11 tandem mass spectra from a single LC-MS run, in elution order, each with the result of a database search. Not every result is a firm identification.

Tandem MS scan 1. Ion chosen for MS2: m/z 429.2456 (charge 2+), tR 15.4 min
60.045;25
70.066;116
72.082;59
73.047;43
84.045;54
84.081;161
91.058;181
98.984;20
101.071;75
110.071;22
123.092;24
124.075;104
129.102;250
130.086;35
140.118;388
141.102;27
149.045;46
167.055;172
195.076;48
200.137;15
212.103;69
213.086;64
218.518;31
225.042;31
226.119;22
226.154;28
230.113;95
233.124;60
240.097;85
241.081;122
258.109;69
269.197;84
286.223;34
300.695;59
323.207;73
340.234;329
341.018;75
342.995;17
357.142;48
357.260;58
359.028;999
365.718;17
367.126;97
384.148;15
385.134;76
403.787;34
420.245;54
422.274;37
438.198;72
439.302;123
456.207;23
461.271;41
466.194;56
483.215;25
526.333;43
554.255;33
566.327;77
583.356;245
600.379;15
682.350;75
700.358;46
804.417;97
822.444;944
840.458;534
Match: none found

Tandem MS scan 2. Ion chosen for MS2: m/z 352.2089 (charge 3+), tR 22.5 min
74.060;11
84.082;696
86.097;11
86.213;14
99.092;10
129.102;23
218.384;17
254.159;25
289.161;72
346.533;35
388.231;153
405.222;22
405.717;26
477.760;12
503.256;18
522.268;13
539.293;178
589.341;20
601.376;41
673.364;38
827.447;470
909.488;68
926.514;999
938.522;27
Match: none found

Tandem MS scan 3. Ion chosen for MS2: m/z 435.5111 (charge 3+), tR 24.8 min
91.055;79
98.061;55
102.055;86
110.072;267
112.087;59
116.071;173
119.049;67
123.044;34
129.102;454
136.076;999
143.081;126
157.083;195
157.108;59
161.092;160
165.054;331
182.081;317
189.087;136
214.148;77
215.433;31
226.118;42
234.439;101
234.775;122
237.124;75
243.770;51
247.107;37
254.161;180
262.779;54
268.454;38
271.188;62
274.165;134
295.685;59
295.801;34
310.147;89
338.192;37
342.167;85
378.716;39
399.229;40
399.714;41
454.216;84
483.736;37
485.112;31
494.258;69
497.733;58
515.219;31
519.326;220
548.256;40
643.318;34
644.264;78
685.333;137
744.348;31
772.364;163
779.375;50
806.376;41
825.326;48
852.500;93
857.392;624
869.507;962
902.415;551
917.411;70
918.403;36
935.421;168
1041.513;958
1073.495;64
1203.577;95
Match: no peptide assigned

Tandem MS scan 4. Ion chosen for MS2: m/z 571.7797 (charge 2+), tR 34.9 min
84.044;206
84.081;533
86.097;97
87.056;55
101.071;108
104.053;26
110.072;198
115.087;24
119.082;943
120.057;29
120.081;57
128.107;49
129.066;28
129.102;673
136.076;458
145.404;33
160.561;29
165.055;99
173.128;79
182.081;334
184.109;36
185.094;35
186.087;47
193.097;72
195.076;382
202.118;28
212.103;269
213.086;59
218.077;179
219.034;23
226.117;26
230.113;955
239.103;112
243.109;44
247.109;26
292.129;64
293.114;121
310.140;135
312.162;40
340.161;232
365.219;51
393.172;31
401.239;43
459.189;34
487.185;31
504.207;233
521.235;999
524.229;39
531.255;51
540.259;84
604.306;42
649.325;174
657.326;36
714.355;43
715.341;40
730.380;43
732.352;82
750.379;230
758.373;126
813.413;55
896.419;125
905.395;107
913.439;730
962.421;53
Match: TQYTKPNQY
Confidence: confident, 98%
Modified residues: none; Monoisotopic mass: 1141.5404 Da; Intensity explained: 59%; Bonds covered: 6 of 8; Protein match: Centromere protein N (CENPN, Q96H22); Location: 139-147
Interpreted peaks: [(84.04, "Q-NH3 immonium"), (84.08, "K-NH3 immonium"), (87.06, "N immonium"), (101.07, "Q immonium"), (136.08, "Y immonium"), (182.08, "y1"), (202.12, "a2"), (212.10, "b2-H2O"), (213.09, "b2-NH3"), (230.11, "b2"), (243.11, "int(NQ)"), (292.13, "y2-H2O"), (293.11, "y2-NH3"), (310.14, "y2"), (340.16, "int(PNQ)"), (393.17, "b3"), (504.21, "y4-NH3"), (521.24, "y4"), (604.31, "b5-H2O"), (649.33, "y5"), (750.38, "y6"), (896.42, "y7-NH3"), (913.44, "y7")]

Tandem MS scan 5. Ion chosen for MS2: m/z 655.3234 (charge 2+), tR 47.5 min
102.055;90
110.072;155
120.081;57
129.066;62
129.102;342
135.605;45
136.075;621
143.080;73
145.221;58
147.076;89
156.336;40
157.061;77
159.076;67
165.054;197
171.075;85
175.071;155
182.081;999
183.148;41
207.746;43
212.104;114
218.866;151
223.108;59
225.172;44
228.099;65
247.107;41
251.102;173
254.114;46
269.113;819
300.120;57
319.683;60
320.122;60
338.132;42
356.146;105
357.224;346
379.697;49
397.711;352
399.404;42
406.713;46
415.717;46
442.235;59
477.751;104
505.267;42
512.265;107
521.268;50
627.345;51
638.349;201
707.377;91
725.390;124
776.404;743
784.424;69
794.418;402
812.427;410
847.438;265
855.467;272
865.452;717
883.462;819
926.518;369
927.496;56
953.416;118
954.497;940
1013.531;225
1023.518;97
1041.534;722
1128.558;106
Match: RLSPPSSSAASSY
Confidence: confident, 99%
Modified residues: none; Monoisotopic mass: 1308.6310 Da; Intensity explained: 72%; Bonds covered: 8 of 12; Protein match: Emerin (EMD, P50402); Location: 47-59
Interpreted peaks: [(136.08, "Y immonium"), (143.08, "int(AA)"), (147.08, "int(SS-CO)"), (157.06, "int(SS-H2O)"), (159.08, "int(SA)"), (175.07, "int(SS)"), (182.08, "y1"), (251.10, "y2-H2O"), (269.11, "y2"), (319.68, "b6^2"), (338.13, "y3-H2O"), (356.15, "y3"), (357.22, "b3"), (397.71, "b8-H2O^2"), (406.71, "b8^2"), (442.24, "b9^2"), (477.75, "b10^2"), (512.27, "b11-H2O^2"), (521.27, "b11^2"), (707.38, "b7-H2O"), (725.39, "b7"), (784.42, "a8"), (794.42, "b8-H2O"), (812.43, "b8"), (855.47, "a9"), (865.45, "b9-H2O"), (883.46, "b9"), (953.42, "y10"), (954.50, "b10"), (1013.53, "a11"), (1023.52, "b11-H2O"), (1041.53, "b11"), (1128.56, "b12")]

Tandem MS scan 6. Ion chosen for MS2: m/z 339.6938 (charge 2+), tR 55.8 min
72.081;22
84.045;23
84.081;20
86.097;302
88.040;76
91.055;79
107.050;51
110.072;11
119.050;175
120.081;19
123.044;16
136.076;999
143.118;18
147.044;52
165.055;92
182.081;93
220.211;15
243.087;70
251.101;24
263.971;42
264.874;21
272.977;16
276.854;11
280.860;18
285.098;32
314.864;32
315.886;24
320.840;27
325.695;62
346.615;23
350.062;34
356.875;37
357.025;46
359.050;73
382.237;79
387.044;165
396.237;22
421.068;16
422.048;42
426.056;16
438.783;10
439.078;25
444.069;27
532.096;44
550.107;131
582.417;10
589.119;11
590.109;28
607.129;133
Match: unassigned

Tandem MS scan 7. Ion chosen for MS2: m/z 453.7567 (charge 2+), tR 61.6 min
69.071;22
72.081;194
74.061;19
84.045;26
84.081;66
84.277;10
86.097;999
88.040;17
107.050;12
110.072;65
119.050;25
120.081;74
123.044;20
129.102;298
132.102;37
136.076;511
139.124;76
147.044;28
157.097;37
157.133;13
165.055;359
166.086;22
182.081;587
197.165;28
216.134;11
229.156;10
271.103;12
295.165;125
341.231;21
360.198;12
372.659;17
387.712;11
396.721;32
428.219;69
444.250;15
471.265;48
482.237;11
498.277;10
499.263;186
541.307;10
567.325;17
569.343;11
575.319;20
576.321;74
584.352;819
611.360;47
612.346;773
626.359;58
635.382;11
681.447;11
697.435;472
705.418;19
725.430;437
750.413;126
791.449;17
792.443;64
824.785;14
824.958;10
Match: GVDRAILY
Confidence: fairly confident, 95%
Modified residues: none; Monoisotopic mass: 905.4971 Da; Intensity explained: 79%; Bonds covered: 5 of 7; Protein match: Integrin alpha-V (ITGAV, P06756); Location: 458-465
Interpreted peaks: [(72.08, "V immonium"), (86.10, "L/I immonium"), (88.04, "D immonium"), (129.10, "a2"), (136.08, "Y immonium"), (157.10, "b2"), (182.08, "y1"), (295.17, "y2"), (341.23, "int(RAI)"), (471.27, "a5"), (482.24, "b5-NH3"), (499.26, "b5"), (584.35, "a6"), (612.35, "b6"), (635.38, "y5"), (697.44, "a7"), (725.43, "b7"), (750.41, "y6")]

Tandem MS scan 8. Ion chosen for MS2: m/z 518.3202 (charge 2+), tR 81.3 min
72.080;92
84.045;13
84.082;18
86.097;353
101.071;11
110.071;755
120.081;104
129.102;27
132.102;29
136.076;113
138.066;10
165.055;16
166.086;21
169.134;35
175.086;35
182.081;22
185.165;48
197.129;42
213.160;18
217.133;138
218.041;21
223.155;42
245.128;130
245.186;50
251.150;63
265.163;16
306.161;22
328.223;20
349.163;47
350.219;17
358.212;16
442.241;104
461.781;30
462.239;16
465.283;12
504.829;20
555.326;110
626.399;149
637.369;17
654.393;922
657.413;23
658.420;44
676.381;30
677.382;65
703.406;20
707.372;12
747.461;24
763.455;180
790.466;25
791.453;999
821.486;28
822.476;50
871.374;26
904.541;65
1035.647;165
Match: RVADLVHIL
Confidence: leaning, 80%
Close rivals: LRVDAVHLL - doubtful, 10%
More than one peptide fits the precursor and some of the fragments.
Interpreted peaks under the best match: [(72.08, "V immonium"), (86.10, "L/I immonium"), (110.07, "H immonium"), (132.10, "y1"), (185.17, "int(LV-CO)"), (213.16, "int(LV)"), (223.16, "int(HI-CO)"), (245.19, "y2"), (251.15, "int(HI)"), (350.22, "int(LVH)"), (442.24, "b4"), (555.33, "b5"), (626.40, "a6"), (637.37, "b6-NH3"), (654.39, "b6"), (763.46, "a7"), (791.45, "b7"), (904.54, "b8")]

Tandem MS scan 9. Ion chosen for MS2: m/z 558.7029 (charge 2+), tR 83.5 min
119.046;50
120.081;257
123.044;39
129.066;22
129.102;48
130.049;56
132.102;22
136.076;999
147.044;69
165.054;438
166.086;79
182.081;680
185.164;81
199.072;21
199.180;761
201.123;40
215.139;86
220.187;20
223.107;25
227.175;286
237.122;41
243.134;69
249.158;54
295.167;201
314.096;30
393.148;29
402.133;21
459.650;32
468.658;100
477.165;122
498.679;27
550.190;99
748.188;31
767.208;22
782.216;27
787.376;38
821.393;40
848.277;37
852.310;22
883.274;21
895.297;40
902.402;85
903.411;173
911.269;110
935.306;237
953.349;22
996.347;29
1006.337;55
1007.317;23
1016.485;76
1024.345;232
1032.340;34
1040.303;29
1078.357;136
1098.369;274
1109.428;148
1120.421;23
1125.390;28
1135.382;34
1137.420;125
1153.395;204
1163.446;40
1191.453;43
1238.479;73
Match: none found

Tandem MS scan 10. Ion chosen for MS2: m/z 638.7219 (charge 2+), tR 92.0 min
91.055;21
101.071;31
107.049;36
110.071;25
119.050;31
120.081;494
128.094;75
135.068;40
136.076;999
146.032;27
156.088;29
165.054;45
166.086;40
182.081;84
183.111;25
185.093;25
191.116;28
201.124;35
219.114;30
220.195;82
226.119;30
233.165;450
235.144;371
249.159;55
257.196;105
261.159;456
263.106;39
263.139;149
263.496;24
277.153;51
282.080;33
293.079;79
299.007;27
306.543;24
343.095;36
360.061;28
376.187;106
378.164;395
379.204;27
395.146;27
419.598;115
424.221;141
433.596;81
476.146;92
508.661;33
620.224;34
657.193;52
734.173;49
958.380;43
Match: none found

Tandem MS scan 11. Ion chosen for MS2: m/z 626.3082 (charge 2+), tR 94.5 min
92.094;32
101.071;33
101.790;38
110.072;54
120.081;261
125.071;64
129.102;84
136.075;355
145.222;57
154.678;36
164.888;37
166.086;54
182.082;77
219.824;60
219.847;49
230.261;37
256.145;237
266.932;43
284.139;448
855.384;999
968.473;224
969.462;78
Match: no confident match

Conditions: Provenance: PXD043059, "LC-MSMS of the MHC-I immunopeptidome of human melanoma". Sample source (organism): Homo sapiens. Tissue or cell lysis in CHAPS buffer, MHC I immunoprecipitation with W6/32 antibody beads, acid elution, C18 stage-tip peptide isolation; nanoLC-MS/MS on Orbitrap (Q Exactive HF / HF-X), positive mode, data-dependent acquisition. The sample: extract: MHC class I immunoprecipitated peptides. The samples were not digested with a protease.